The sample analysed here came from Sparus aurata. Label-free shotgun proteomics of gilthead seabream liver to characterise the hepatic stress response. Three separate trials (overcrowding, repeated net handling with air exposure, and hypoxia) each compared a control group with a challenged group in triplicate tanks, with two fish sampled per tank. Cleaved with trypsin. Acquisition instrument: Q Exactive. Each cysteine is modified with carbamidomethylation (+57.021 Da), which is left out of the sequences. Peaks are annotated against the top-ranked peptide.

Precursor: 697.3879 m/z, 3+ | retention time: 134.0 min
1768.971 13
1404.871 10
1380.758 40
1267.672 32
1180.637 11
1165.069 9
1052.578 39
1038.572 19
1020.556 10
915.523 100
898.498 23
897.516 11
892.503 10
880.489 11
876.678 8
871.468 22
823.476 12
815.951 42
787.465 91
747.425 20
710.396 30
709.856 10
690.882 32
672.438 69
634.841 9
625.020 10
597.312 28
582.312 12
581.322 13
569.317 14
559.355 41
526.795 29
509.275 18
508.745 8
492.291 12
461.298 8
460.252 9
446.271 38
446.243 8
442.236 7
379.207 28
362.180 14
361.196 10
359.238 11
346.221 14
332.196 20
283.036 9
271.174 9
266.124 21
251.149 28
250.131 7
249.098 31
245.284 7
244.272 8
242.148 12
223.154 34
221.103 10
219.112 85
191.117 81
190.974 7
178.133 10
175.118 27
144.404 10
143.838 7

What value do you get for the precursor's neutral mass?
2089.142 Da, calculated as (m/z − 1.00728) × 3.

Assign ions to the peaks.
- 175.118: y1 +R
- 359.238: y3 +AI
- 446.271: y4 +S
- 559.355: y5 +L
- 672.438: y6 +L
- 787.465: y7 +D
- 915.523: y8 +Q
- 1052.578: y9 +H
- 526.795: y9^2
- 1180.637: y10 +Q
- 1267.672: y11 +S
- 1380.758: y12 +L
- 690.882: y12^2
- 747.425: y13^2 +I
- 815.951: y14^2 +H
- 219.112: b2 +AF
- 332.196: b3 +L
- 460.252: b4 +Q
- 597.312: b5 +H
- 710.396: b6 +I
- 823.476: b7 +L
- 1038.572: b9 +SQ
- 709.856: b12^2 +HQD
- 271.174: y2-NH3
- 897.516: y8-H2O
- 898.498: y8-NH3
- 582.312: y10-NH3^2
- 871.468: y15-NH3^2
- 892.503: b8-H2O
- 1020.556: b9-H2O
- 191.117: a2
- 569.317: a5
- 223.154: int(HI-CO)
- 242.148: int(LQ)
- 251.149: int(HI)
- 266.124: int(QH)
- 379.207: int(LQH)
- 492.291: int(LQHI)

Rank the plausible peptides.
AFLQHILSQHQDLLSAIR, probability 99%

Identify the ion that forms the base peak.
The peak at m/z 915.523 is the ion y8, which here means the last 8 residues (QDLLSAIR), charge 1+.

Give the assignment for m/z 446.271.
For m/z 446.271, the assignment is y4: the last 4 residues (SAIR), charge 1+.

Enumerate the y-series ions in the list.
y1, y3, y4, y5, y6, y7, y8, y9, y10, y11, y12, y13 and y14.

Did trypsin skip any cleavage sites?
There are none.